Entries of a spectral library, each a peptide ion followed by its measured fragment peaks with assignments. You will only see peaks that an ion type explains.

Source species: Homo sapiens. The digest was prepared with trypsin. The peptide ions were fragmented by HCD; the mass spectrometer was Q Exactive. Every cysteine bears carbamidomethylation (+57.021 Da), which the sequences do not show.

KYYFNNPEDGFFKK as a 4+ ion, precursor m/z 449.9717
-----
101.108[0.013] a1
102.055[0.037] imm(E)
120.081[1.000] imm(F)
129.102[0.535] y1-H2O
130.086[0.104] y1-NH3
136.076[0.221] imm(Y)
147.112[0.137] y1
199.107[0.095] internal PE-CO
209.090[0.037] internal PE-H2O
211.641[0.044] y3 2+
227.102[0.072] internal PE
257.197[0.030] y2-H2O
262.118[0.042] internal FN
264.170[0.015] a2
274.155[0.031] b2-H2O
275.138[0.029] b2-NH3
275.207[0.083] y2
276.170[0.105] internal FK
283.144[0.065] internal YF-CO
292.165[0.052] b2
299.138[0.064] internal YY-CO
311.138[0.043] internal YF
313.686[0.062] y5 2+
320.124[0.041] internal DGF
323.167[0.183] y8 3+
327.133[0.055] internal YY
342.129[0.076] internal PED
399.149[0.038] internal PEDG
422.275[0.177] y3
425.182[0.030] internal YFN
426.715[0.161] y7-H2O 2+
435.721[0.013] y7 2+
437.219[0.068] b3-H2O
438.201[0.044] b3-NH3
455.228[0.174] b3
474.202[0.013] internal YYF
475.242[0.046] y8-H2O 2+
484.247[0.322] y8 2+
546.217[0.028] internal PEDGF
569.345[0.013] y4
574.301[0.049] a4
602.295[0.133] b4
626.362[0.078] y5
699.312[0.100] b5-NH3
716.339[0.080] b5
741.391[0.147] y6
813.352[0.033] b6-NH3
852.421[0.033] y7-H2O
870.433[0.138] y7
967.486[0.057] y8
-----
Conf.: 0.99